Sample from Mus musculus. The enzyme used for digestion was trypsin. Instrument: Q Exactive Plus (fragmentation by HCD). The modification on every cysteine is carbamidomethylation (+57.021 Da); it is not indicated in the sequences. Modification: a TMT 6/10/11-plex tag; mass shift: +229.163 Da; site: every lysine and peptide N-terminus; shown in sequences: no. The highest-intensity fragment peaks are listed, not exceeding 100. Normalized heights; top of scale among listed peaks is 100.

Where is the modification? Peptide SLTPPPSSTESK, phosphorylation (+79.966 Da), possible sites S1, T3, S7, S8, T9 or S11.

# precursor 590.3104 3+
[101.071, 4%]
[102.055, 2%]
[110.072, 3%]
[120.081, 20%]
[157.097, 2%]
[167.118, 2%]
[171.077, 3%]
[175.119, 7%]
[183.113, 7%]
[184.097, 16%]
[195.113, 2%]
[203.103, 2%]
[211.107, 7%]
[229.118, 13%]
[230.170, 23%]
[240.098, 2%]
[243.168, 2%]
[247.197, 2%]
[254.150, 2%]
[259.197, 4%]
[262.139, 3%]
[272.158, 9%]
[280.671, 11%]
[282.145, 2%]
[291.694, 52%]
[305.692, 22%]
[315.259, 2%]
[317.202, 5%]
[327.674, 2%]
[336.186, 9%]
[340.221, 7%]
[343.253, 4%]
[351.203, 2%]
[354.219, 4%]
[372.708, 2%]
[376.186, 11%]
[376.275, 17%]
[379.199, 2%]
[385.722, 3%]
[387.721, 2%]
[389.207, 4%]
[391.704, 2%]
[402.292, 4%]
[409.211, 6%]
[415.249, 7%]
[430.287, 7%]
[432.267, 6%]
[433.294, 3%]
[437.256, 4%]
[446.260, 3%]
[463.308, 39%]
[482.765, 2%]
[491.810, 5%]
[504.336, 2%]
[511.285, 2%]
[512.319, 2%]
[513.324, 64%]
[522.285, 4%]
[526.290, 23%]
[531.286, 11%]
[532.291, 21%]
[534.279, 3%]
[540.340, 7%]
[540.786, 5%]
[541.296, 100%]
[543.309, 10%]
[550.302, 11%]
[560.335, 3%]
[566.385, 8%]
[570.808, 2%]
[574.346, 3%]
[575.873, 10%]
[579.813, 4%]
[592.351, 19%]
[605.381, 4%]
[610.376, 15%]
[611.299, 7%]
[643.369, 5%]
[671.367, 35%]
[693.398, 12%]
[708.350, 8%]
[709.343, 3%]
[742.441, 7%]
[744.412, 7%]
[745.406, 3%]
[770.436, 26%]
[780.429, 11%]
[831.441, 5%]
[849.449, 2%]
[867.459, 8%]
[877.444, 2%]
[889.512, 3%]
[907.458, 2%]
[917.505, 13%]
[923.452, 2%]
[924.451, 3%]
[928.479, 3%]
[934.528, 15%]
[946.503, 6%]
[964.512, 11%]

T3 fits b1 at 317.202 and b2 at 430.287; the alternative, S1, fails to. Placement on T3 fits y8++ at 531.286, y6 at 867.459 and y7 at 964.512; placement on S7 does not. y8++ at 531.286, y5 at 780.429 and y7 at 964.512 can be matched with the modification on T3, but not with it on S8. The location is T3: SLT[Phospho]PPPSSTESK.

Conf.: very strong
Ion assignments: 376.275: y1; 463.308: y2; 592.351: y3; 693.398: y4; 780.429: y5; 867.459: y6; 964.512: y7; 482.765: y7++; 531.286: y8++; 579.813: y9++; 317.202: b1; 430.287: b2; 611.299: b3; 708.350: b4; 849.449: y6-H2O; 946.503: y7-H2O; 522.285: y8-H2O++; 570.808: y9-H2O++; 513.324: b3-H3PO4; 610.376: b4-H3PO4; 402.292: a2; 282.145: internal PPS; 379.199: internal PPPS; 102.055: E immonium; 230.170: cleaved tag